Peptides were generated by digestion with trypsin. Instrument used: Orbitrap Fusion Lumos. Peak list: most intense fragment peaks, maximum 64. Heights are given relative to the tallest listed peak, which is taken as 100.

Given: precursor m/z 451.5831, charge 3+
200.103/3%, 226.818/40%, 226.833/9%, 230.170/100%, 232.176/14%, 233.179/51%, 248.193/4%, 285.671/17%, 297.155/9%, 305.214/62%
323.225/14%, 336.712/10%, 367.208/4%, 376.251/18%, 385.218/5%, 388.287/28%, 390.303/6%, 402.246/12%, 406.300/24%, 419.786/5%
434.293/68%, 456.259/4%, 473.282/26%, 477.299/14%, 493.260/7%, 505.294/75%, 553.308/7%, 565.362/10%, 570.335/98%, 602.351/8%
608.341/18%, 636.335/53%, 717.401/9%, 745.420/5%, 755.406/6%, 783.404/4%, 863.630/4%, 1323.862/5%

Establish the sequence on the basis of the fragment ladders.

Since the precursor at m/z 451.5831 has charge 3+, its neutral mass is 1351.727 Da.

Beginning at water plus a proton (19.018), read the y ions from the C-terminus:
y(n) 402.246: +383.228 = a stretch of undetermined residues
y(n) 473.282: +71.036 = A
y(n) 570.335: +97.053 = P
y(n) 717.401: +147.066 = F
What remains between the final y ion and the whole peptide (MH+)? 635.33 = a stretch of undetermined residues

With a proton (1.007) as the starting point, the b ladder from the N-terminus reads:
b1 376.251: +375.244 = A with the terminal +304.21
b2 505.294: +129.043 = E
b3 636.335: +131.041 = M
b4 783.404: +147.069 = F

Together the steps give (+304.21)-AEMFPA<383.228>, with each open stretch written as its mass.

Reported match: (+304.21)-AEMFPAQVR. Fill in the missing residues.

QVR weighs 383.228, for the gap of 383.228.
The peptide's calculated mass is 1351.724 Da.

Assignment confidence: 0.99
Ion assignments: 402.246: y3, 473.282: y4, 570.335: y5, 285.671: y5^2+, 717.401: y6, 376.251: b1, 505.294: b2, 636.335: b3, 783.404: b4, 385.218: y3-NH3, 456.259: y4-NH3, 553.308: y5-NH3, 477.299: a2, 608.341: a3, 755.406: a4, 200.103: AQ internal, 297.155: PAQ internal, 305.214: whole tag